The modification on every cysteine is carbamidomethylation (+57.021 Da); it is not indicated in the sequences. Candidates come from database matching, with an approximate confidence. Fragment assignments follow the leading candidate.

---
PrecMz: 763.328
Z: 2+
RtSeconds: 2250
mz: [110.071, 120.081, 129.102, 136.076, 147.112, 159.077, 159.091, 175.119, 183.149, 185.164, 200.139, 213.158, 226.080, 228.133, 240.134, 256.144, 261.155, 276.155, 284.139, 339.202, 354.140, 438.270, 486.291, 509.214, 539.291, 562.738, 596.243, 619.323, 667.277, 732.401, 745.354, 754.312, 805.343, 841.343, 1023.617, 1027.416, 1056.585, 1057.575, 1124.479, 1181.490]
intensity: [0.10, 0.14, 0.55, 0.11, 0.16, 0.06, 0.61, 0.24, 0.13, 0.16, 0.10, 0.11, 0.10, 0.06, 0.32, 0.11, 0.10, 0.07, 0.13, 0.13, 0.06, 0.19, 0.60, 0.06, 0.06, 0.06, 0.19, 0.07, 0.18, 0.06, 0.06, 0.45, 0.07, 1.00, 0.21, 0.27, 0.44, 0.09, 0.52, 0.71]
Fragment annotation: {"175.12": "y1 +R", "509.21": "y4 +SCS", "596.24": "y5 +S", "667.28": "y6 +A", "754.31": "y7 +S", "841.34": "y8 +S", "1027.42": "y9 +W", "1124.48": "y10 +P", "562.74": "y10^2", "1181.49": "y11 +G", "159.08": "b2 +GT", "256.14": "internal PW-CO", "284.14": "internal PW", "159.09": "imm. W"}
Proposed sequence: GTWGPWSSASSCSR
How sure: secure
Not ruled out: none close
Formula: C64H92N20O22S; Bonds covered: 10 of 13; Taxon: Apis mellifera; Order not fixed by the main ion series: G1-T2, S11-S13

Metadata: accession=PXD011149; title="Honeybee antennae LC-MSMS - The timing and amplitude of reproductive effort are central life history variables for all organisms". The analysed material came from Apis mellifera. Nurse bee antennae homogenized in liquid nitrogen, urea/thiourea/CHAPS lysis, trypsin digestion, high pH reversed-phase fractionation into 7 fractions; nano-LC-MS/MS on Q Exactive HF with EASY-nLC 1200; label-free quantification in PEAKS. Proteolysis was carried out with trypsin.